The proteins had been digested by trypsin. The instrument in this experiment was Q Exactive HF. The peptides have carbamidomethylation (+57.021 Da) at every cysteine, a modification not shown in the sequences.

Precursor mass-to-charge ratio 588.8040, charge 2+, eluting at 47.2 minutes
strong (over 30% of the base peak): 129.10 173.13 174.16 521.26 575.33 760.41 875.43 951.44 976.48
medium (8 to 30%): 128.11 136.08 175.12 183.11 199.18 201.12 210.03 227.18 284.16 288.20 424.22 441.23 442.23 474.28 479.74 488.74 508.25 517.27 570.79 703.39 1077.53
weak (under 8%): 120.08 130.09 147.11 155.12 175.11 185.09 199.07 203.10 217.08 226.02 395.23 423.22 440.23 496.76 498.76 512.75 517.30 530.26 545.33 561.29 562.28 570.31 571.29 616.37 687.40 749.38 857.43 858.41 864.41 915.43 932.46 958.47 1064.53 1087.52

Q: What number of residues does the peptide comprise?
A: 10 residues in total.

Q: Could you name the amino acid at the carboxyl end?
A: Arginine, written R.

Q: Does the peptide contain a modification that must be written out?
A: No, none to report.

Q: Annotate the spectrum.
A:
* 173.13 = a2
* 175.11 = internal TT-CO
* 175.12 = y1
* 183.11 = b2-H2O
* 185.09 = internal TT-H2O
* 201.12 = b2
* 203.10 = internal TT
* 284.16 = b3-H2O
* 288.20 = y2
* 474.28 = y3
* 479.74 = y8-H2O²⁺
* 488.74 = y8²⁺
* 530.26 = y9-H2O²⁺
* 575.33 = y4
* 857.43 = y7-H2O
* 858.41 = y7-NH3
* 875.43 = y7
* 958.47 = y8-H2O
* 976.48 = y8
* 1077.53 = y9

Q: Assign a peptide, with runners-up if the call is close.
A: VTTNGETWLR
Confidence: 99%

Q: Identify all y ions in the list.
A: y1, y2, y3, y4, y7, y8 and y9.